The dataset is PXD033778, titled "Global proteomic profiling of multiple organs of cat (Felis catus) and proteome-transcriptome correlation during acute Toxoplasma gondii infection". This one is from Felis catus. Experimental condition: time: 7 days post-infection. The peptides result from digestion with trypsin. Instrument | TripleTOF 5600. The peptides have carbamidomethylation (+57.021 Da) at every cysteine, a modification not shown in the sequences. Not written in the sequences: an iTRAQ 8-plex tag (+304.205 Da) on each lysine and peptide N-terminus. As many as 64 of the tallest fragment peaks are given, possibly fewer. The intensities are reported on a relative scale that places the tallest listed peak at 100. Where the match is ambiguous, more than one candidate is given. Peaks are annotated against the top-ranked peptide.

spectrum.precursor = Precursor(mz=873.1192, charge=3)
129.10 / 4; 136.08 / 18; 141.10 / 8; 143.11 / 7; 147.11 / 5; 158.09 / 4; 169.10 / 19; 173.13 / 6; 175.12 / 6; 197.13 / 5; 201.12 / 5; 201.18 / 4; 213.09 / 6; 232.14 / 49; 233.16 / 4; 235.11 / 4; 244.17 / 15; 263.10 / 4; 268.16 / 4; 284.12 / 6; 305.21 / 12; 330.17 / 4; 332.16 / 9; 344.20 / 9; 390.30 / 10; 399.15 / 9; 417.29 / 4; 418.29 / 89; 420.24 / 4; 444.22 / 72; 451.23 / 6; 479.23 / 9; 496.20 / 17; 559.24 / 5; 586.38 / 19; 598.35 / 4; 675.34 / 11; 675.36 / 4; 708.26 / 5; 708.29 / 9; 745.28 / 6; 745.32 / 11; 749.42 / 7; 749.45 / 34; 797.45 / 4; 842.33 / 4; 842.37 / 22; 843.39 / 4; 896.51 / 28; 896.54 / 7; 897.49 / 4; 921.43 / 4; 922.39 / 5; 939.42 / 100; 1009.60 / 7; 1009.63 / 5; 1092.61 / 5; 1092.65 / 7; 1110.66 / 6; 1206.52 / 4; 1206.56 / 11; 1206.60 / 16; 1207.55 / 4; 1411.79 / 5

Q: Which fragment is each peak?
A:
y1 +R 175.12
y2 +G 232.14
y4 +PD 444.22
y5 +D 559.24
y7 +GE 745.32
y8 +P 842.37
y9 +P 939.42
y12 +PAV 1206.56
b1 +I 418.29
b3 +PA 586.38
b4 +Y 749.45
b5 +F 896.51
b6 +I 1009.60
b7 +T 1110.66
b10 +VSD 1411.79
y1-NH3 158.09
y9-NH3 922.39
b7-H2O 1092.65
a1 390.30
PA-CO internal 141.10
PA internal 169.10
TV-CO internal 173.13
VP internal 197.13
TV internal 201.12
DP internal 213.09
AY internal 235.11
PAV internal 268.16
DPA internal 284.12
PAY internal 332.16
PGED internal 399.15
PAYF internal 479.23
PPGED internal 496.20
imm. Y 136.08

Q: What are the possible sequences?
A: IPAYFITVSDPAVPPGEDPDGR (almost certain)

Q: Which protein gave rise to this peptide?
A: Valine--tRNA ligase (VARS1, A0ABI7Y7N7), residues 732 to 753.

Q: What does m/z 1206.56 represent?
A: The ion y12 accounts for m/z 1206.56: the last 12 residues (PAVPPGEDPDGR), charge 1+.

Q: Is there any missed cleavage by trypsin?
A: It has none.